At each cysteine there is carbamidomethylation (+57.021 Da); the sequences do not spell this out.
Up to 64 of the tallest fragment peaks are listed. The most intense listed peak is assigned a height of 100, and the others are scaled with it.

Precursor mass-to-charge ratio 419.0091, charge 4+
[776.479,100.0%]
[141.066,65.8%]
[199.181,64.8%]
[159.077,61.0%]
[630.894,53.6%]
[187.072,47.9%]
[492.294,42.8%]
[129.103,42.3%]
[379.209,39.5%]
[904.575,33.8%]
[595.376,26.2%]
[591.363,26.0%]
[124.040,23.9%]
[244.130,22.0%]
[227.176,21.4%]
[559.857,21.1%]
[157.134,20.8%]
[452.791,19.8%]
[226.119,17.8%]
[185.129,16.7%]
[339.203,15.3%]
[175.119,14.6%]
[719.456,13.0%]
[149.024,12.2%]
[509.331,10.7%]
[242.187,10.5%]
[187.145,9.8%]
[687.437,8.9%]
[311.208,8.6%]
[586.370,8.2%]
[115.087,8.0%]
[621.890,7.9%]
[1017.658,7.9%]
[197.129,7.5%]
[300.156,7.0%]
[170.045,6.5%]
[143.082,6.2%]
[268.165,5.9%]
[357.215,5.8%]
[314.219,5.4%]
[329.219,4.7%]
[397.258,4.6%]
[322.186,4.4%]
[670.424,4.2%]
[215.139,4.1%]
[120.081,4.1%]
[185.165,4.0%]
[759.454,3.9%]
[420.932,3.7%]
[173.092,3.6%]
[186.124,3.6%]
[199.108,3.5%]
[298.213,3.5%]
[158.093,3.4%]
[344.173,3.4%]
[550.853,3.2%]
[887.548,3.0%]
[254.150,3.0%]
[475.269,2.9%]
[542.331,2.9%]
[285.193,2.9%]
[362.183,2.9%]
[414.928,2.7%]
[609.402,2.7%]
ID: GELLAATLKGKVLGFR
Confidence: confident
PTMs: none; Molecular formula: C77H133N21O20; Precursor mass error: +2.2 ppm; Matched intensity: 79%; Protein match: KICSTOR complex protein kaptin (KPTN, Q9Y664); Neutral mass: 1672.007 Da
Labelled peaks: 175.12: y1 | 322.19: y2 | 379.21: y3 | 492.29: y4 | 591.36: y5 | 719.46: y6 | 776.48: y7 | 904.58: y8 | 452.79: y8++ | 1017.66: y9 | 509.33: y9++ | 559.86: y10++ | 595.38: y11++ | 630.89: y12++ | 420.93: y12+++ | 687.44: y13++ | 187.07: b2 | 300.16: b3 | 158.09: y1-NH3 | 362.18: y3-NH3 | 475.27: y4-NH3 | 759.45: y7-NH3 | 887.55: y8-NH3 | 550.85: y10-H2O++ | 586.37: y11-H2O++ | 621.89: y12-H2O++ | 159.08: a2 | 115.09: AA-CO internal | 143.08: AA internal | 157.13: LA-CO internal | 173.09: AT internal | 185.13: LA internal | 186.12: KG internal | 187.15: TL-CO internal | 197.13: TL-H2O internal | 199.18: LL-CO internal | 215.14: TL internal | 226.12: AAT-H2O internal | 227.18: LL internal | 242.19: LK internal | 244.13: AAT internal | 285.19: GKV internal | 298.21: LLA internal | 314.22: KGK internal | 357.22: LAAT internal | 120.08: imm. F

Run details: The sample under study is from Homo sapiens. Proteins were subjected to digestion with trypsin. Ions fragmented via HCD.